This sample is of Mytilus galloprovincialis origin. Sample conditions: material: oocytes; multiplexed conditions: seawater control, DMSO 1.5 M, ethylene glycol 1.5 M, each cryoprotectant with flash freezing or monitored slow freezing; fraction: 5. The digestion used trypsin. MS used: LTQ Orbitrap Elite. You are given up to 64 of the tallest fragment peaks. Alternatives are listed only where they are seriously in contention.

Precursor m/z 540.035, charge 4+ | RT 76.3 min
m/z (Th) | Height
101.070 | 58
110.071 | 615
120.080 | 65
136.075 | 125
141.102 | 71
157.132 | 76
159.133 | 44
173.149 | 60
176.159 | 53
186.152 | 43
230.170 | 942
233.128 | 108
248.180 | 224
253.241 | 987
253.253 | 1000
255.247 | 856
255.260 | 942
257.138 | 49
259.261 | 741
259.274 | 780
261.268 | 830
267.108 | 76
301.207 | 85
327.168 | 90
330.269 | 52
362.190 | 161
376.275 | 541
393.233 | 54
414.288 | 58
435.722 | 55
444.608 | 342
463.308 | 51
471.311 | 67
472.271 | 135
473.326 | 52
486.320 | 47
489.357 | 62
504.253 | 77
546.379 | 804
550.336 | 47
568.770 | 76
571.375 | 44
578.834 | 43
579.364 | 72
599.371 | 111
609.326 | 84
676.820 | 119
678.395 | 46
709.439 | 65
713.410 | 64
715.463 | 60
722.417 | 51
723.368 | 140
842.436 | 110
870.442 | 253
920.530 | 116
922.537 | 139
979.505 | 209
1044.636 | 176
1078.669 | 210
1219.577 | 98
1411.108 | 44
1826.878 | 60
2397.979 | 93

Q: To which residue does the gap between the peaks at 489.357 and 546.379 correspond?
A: gap=57.022; residue=glycine (G); residue mass=57.021

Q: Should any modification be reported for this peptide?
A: Yes, it has a TMT 6/10/11-plex tag on the N-terminus and a TMT 6/10/11-plex tag on K14.

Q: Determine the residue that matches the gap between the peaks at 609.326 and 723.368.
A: The spacing comes out at 114.042. That corresponds to asparagine (N), residue mass 114.043.

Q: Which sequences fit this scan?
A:
1. [TMT6plex]-NQHNFHETNPYGLK[TMT6plex], firm

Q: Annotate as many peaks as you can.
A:
376.275,y(1)
489.357,y(2)
546.379,y(3)
709.439,y(4)
920.530,y(6)
472.271,b(2)
609.326,b(3)
723.368,b(4)
362.190,b(4)^2
870.442,b(5)
435.722,b(5)^2
504.253,b(6)^2
568.770,b(7)^2
1219.577,b(8)-H2O
101.070,Q immonium
110.071,H immonium
120.080,F immonium
136.075,Y immonium
230.170,intact tag

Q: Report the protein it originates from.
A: MANSC domain-containing protein (MGAL_10B026579, A0A8B6HRZ2), residues 99 to 112; the same sequence is also encoded elsewhere (other genes: 1).

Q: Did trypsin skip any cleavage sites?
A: No site was missed.